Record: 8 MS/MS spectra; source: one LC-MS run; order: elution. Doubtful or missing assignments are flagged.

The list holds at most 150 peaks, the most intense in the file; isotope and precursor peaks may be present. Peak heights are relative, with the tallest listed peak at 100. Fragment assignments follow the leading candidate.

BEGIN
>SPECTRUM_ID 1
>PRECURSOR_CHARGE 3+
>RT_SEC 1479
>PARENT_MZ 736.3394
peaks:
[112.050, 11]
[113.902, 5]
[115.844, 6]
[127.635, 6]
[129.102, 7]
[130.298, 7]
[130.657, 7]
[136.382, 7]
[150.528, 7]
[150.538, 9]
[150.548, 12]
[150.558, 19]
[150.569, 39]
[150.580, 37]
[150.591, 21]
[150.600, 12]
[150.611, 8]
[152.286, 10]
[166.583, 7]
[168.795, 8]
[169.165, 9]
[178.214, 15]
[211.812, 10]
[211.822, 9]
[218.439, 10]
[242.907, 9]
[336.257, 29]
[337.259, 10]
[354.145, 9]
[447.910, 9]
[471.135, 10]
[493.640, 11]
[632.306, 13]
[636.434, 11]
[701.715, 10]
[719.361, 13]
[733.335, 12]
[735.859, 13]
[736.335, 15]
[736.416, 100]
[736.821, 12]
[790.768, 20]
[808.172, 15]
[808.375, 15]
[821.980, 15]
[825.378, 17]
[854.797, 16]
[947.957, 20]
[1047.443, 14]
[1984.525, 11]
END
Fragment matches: nothing assigned
Best candidate: no reliable match

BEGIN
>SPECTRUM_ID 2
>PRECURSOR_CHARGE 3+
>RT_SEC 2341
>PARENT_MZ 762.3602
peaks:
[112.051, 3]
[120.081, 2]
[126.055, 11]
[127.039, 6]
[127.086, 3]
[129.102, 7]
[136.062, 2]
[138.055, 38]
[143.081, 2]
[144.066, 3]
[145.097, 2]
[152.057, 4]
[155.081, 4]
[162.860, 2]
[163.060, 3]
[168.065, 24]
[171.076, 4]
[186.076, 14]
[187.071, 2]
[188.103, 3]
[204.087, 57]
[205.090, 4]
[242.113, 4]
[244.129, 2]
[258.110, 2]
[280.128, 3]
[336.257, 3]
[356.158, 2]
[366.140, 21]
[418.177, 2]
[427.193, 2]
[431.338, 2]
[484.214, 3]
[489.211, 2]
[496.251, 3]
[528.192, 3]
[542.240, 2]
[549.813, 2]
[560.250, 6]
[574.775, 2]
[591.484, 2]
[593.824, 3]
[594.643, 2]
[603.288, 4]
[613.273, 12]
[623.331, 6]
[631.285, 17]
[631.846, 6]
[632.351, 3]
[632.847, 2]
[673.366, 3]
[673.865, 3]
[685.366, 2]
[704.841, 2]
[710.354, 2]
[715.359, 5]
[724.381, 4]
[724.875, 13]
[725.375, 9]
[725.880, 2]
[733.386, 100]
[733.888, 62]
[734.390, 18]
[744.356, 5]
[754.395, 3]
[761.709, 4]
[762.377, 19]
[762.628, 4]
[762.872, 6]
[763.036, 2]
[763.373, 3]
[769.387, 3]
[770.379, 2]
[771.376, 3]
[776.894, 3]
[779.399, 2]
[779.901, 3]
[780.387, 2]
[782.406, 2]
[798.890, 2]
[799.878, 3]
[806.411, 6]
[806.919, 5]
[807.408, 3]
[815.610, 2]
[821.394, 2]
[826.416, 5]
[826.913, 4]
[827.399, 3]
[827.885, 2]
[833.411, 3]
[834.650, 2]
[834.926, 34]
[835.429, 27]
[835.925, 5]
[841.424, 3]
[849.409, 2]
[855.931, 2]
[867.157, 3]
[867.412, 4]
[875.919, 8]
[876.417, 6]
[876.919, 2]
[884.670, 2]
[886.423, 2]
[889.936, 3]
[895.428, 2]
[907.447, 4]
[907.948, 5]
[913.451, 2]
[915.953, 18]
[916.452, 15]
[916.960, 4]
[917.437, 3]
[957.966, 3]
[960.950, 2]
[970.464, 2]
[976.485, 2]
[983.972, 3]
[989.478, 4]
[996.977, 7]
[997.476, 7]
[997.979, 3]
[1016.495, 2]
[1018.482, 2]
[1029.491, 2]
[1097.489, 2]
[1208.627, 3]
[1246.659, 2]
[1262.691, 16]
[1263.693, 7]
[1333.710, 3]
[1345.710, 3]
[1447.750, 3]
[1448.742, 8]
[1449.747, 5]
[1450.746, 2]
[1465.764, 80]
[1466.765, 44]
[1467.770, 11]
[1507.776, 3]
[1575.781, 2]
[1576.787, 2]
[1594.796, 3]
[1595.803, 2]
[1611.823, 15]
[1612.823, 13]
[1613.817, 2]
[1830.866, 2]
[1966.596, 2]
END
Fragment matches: nothing assigned
Best candidate: not identified

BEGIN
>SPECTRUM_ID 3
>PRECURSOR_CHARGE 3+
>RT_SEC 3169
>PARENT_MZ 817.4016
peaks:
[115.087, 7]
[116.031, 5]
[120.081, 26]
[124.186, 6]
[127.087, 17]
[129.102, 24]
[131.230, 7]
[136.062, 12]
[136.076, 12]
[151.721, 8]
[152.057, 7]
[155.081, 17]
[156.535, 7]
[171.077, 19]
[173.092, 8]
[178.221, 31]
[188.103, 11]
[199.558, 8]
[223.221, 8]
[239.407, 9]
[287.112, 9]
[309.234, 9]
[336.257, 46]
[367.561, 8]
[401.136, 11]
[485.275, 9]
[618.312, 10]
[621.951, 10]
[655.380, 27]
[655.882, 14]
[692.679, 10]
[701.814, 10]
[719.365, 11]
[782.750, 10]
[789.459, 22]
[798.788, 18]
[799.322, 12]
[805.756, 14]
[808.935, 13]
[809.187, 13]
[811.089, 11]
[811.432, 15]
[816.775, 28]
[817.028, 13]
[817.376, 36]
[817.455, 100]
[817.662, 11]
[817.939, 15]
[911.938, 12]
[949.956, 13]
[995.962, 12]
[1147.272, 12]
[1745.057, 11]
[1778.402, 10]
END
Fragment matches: nothing assigned
Best candidate: unassigned

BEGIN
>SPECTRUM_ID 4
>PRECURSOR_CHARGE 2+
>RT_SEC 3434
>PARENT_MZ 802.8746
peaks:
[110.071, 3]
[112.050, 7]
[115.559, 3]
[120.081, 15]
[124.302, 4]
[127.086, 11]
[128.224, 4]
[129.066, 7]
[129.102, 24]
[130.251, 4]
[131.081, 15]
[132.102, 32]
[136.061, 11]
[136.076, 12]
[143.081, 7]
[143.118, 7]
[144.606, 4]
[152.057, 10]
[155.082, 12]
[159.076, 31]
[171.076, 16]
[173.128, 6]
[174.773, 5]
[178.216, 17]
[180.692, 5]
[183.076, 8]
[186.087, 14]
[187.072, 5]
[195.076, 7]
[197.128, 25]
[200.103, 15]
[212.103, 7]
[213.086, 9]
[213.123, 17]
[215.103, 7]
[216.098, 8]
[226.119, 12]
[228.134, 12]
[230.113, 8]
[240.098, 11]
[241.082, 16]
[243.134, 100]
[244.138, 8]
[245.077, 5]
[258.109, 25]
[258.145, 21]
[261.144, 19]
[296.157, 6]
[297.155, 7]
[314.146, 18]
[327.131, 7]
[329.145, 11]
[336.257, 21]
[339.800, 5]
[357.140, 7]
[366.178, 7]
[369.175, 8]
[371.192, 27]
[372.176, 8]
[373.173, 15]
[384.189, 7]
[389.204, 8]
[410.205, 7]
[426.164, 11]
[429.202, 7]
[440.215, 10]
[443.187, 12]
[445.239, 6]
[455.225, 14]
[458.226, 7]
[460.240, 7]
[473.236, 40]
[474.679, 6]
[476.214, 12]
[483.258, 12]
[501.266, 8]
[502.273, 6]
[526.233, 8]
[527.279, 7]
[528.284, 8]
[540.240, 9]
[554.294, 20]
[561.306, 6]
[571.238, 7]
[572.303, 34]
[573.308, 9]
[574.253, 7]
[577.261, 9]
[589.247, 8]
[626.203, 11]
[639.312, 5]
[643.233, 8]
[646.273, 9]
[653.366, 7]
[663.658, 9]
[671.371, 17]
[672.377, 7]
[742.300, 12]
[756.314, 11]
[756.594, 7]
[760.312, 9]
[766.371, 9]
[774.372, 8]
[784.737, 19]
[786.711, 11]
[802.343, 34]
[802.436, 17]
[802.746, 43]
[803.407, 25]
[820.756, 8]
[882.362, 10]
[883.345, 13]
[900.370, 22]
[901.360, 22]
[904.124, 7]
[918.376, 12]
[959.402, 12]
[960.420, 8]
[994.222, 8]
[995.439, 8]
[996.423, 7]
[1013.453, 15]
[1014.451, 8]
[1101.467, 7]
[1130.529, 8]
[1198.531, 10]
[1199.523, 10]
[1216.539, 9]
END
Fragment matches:
* 132.10 = y1 +L
* 261.14 = y2 +E
* 389.20 = y3 +Q
* 460.24 = y4 +A
* 159.08 = b2 +SA
* 258.15 = b3 +V
* 373.17 = b4 +D
* 589.25 = b6 +TD
* 646.27 = b7 +G
* 760.31 = b8 +N
* 918.38 = b10 +GT
* 1216.54 = b13 +INA
* 243.13 = y2-H2O
* 371.19 = y3-H2O
* 372.18 = y3-NH3
* 571.24 = b6-H2O
* 742.30 = b8-H2O
* 900.37 = b10-H2O
* 901.36 = b10-NH3
* 1013.45 = b11-H2O
* 1198.53 = b13-H2O
* 1199.52 = b13-NH3
* 131.08 = a2
* 314.15 = internal NAQ
* 329.15 = internal AQE
* 443.19 = internal NAQE
* 244.14 = y2-H2O 13C
* 1014.45 = b11-H2O 13C
Best candidate: SAVDTDGNGTINAQEL
Est. probability: 99%
Close rivals: -
Modifications: none | Precursor mass error: +1.3 ppm | Protein match: Calmodulin-like protein 5 (CALML5, Q9NZT1) | Residues: 18-33 | Species: Homo sapiens

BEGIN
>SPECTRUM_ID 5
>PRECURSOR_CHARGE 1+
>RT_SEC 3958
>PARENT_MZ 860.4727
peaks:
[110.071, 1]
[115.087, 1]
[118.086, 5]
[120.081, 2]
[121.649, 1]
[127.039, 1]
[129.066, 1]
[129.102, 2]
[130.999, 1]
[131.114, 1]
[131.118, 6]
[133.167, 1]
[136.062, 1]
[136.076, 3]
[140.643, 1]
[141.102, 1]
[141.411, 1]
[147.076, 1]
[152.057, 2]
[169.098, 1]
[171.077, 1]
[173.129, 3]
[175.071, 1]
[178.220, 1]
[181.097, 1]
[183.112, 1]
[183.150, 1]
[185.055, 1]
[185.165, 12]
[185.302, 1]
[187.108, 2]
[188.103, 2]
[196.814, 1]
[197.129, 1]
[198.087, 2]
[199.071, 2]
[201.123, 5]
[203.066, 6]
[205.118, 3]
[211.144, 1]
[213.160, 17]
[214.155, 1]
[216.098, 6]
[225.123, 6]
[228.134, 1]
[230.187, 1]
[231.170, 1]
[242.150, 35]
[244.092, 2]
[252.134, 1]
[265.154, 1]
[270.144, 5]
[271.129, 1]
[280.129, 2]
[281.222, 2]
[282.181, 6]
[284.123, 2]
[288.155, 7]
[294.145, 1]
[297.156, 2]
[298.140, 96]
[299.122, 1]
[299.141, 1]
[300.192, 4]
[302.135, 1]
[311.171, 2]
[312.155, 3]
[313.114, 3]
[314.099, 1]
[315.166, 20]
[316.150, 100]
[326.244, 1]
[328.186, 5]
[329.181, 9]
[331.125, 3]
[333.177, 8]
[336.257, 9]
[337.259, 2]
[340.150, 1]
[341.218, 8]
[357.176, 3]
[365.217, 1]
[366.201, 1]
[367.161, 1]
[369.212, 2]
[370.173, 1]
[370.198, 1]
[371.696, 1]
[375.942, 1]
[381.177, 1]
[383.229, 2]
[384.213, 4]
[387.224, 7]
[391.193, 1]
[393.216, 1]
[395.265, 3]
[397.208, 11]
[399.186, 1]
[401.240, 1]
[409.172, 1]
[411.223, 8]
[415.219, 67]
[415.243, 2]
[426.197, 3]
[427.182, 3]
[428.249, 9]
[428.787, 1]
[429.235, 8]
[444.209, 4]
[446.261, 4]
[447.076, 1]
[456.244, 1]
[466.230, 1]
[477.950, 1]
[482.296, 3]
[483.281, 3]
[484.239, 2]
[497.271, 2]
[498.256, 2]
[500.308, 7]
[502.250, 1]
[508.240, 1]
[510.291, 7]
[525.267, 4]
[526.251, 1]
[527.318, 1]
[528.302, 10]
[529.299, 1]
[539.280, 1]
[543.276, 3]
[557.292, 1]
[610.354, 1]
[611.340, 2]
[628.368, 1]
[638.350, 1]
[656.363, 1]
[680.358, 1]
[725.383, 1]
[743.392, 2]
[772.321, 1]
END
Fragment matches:
* 118.09 = y1 +V
* 205.12 = y2 +S
* 333.18 = y3 +Q
* 446.26 = y4 +L
* 203.07 = b2 +DS
* 316.15 = b3 +I
* 415.22 = b4 +V
* 528.30 = b5 +L
* 656.36 = b6 +Q
* 743.39 = b7 +S
* 187.11 = y2-H2O
* 315.17 = y3-H2O
* 428.25 = y4-H2O
* 429.24 = y4-NH3
* 527.32 = y5-H2O
* 397.21 = b4-H2O
* 510.29 = b5-H2O
* 638.35 = b6-H2O
* 725.38 = b7-H2O
* 175.07 = a2
* 288.16 = a3
* 387.22 = a4
* 500.31 = a5
* 628.37 = a6
* 282.18 = internal SIV-H2O
* 300.19 = internal SIV
* 311.17 = internal LQS-H2O
* 326.24 = internal IVL
* 329.18 = internal LQS
* 341.22 = internal VLQ
Best candidate: DSIVLQSV
Est. probability: 95%
Close rivals: -
Modifications: none | Precursor mass error: +0.4 ppm

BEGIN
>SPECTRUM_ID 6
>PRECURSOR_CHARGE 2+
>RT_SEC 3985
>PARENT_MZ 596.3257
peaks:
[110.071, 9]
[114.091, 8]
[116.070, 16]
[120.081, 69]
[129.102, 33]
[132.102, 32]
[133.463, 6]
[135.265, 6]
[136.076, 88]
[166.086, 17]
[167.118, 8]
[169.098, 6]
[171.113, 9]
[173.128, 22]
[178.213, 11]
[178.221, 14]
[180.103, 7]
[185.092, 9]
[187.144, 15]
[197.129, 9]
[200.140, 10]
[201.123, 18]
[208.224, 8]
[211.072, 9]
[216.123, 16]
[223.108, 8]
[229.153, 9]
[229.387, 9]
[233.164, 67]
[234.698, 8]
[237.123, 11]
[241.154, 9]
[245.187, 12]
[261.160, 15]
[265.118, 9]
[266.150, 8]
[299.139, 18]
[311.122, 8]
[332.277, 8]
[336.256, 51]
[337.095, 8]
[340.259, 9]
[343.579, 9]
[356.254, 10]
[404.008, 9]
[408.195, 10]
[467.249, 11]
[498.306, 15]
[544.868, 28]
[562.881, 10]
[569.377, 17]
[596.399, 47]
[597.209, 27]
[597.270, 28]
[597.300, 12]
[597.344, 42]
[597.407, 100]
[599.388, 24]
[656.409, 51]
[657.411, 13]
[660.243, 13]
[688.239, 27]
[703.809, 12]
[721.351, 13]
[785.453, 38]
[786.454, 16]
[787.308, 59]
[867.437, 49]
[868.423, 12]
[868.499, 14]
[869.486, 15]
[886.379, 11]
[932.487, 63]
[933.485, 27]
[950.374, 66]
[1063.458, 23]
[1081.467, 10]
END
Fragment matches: nothing assigned
Best candidate: unknown

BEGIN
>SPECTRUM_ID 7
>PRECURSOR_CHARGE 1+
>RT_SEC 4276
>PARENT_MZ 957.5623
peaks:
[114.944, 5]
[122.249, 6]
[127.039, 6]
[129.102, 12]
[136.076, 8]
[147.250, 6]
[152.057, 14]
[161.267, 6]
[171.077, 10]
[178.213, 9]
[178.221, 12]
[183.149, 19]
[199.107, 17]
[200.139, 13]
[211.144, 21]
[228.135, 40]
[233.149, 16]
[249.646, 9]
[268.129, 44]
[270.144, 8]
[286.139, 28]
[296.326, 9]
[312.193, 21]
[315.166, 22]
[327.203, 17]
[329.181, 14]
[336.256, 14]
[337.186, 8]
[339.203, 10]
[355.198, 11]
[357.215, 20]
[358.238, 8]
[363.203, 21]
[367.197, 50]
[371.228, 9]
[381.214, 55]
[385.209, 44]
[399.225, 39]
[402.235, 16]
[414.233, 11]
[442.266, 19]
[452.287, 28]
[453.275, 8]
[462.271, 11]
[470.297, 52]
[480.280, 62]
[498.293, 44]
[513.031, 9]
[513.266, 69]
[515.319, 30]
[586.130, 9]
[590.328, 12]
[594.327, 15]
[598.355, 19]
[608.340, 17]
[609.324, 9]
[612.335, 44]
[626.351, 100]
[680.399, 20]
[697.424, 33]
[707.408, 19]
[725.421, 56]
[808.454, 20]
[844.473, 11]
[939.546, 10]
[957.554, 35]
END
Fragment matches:
* 233.15 = y2 +TI
* 844.47 = y8
* 211.14 = b2 +LP
* 312.19 = b3 +T
* 399.23 = b4 +S
* 498.29 = b5 +V
* 626.35 = b6 +Q
* 725.42 = b7 +V
* 442.27 = y4-H2O
* 381.21 = b4-H2O
* 480.28 = b5-H2O
* 608.34 = b6-H2O
* 609.32 = b6-NH3
* 707.41 = b7-H2O
* 808.45 = b8-H2O
* 183.15 = a2
* 371.23 = a4
* 470.30 = a5
* 598.36 = a6
* 697.42 = a7
* 939.55 = prec-H2O
* 268.13 = internal PTS-H2O
* 286.14 = internal PTS
* 315.17 = internal SVQ
* 327.20 = internal VQV
* 329.18 = internal QVT
* 385.21 = internal PTSV
* 414.23 = internal SVQV
* 513.27 = internal PTSVQ
* 612.34 = internal PTSVQV
Best candidate: LPTSVQVTI
Est. probability: 95%
Close rivals: -
Modifications: none | Precursor mass error: +0.8 ppm | Protein match: Protein-lysine N-methyltransferase SMYD4 (SMYD4, Q8IYR2) | Residues: 19-27 | Species: Homo sapiens

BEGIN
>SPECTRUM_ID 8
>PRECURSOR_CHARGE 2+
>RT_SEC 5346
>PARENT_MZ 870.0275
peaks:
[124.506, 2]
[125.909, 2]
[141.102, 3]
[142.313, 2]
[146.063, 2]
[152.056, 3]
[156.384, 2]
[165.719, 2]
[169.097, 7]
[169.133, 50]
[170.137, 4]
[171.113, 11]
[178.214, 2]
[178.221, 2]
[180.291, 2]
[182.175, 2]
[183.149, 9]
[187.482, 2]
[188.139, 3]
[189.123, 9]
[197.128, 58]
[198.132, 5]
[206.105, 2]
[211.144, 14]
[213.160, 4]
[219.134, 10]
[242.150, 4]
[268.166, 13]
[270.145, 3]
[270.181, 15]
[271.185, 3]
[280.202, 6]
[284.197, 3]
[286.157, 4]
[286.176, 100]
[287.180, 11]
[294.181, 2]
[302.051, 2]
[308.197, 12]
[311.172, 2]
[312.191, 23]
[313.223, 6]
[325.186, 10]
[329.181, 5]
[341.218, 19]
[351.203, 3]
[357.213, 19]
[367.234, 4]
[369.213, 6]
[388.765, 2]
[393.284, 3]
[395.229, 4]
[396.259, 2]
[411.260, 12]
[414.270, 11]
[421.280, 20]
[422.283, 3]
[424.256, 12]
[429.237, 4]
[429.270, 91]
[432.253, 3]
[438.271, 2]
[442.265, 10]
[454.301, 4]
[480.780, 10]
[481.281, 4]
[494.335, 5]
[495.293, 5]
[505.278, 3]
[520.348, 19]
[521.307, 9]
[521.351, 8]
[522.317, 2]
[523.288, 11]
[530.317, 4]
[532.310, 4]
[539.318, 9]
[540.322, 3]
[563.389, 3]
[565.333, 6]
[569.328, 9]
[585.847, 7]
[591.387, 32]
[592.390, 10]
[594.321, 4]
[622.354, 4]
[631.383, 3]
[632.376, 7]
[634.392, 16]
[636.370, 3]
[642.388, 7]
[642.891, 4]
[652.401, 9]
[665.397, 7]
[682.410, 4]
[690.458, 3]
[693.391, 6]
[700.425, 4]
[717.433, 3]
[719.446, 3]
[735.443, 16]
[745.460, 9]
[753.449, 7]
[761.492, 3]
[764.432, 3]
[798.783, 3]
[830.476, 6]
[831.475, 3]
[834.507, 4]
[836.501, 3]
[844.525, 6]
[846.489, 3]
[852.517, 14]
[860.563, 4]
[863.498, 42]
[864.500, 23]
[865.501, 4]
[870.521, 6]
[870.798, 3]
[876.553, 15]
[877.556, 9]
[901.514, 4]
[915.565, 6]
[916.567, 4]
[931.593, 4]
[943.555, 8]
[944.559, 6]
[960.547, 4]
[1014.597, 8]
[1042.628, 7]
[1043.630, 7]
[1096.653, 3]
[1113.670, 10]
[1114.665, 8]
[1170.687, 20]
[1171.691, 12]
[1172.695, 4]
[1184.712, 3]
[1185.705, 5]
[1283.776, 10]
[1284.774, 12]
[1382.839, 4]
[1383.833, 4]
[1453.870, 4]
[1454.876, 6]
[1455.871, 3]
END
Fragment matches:
* 189.12 = y2 +VA
* 286.18 = y3 +P
* 357.21 = y4 +A
* 876.55 = y9
* 171.11 = b2 +VA
* 270.18 = b3 +V
* 341.22 = b4 +A
* 438.27 = b5 +P
* 539.32 = b6 +T
* 636.37 = b7 +P
* 735.44 = b8 +V
* 863.50 = b9 +Q
* 960.55 = b10 +P
* 1170.69 = b12 +PI
* 1283.78 = b13 +I
* 1382.84 = b14 +V
* 1453.87 = b15 +A
* 268.17 = y3-H2O
* 521.31 = b6-H2O
* 717.43 = b8-H2O
* 313.22 = a4
* 242.15 = internal AVA
* 270.15 = internal APT
* 284.20 = internal IVA
* 308.20 = internal PPI
* 325.19 = internal PVQ
* 367.23 = internal VAPV
* 369.21 = internal VAPT
* 395.23 = internal PTPV
* 421.28 = internal PPII
* 494.34 = internal PIIVA
* 520.35 = internal PPIIV
* 523.29 = internal PTPVQ
* 591.39 = internal PPIIVA
* 632.38 = internal PVQPPI
* 271.19 = b3 13C
* 287.18 = y3 13C
* 422.28 = internal PPII 13C
* 521.35 = internal PPIIV 13C
* 540.32 = b6 13C
* 592.39 = internal PPIIVA 13C
* 864.50 = b9 13C
* 865.50 = b9 13C2
* 877.56 = y9 13C
* 1171.69 = b12 13C
* 1172.70 = b12 13C2
* 1284.77 = b13 13C
* 1383.83 = b14 13C
* 1454.88 = b15 13C
* 1455.87 = b15 13C2
Best candidate: VAVAPTPVQPPIIVAPVA
Est. probability: 95%
Close rivals: -
Modifications: none | Precursor mass error: +0.7 ppm | Protein match: Ribosome-binding protein 1 (RRBP1, Q9P2E9) | Residues: 105-122 | Species: Homo sapiens

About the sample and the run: Organism: Homo sapiens. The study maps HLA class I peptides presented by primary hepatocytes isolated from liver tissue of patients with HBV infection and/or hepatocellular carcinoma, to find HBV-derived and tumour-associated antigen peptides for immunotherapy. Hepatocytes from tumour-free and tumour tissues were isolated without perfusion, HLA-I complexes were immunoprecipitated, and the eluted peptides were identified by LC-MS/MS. Experimental condition: extract: HLA-I bound peptides (immunoprecipitation). The peptides under study were measured in the absence of a protease digestion step. Mass spectrometer: Orbitrap Fusion Lumos. Fragmentation method: HCD.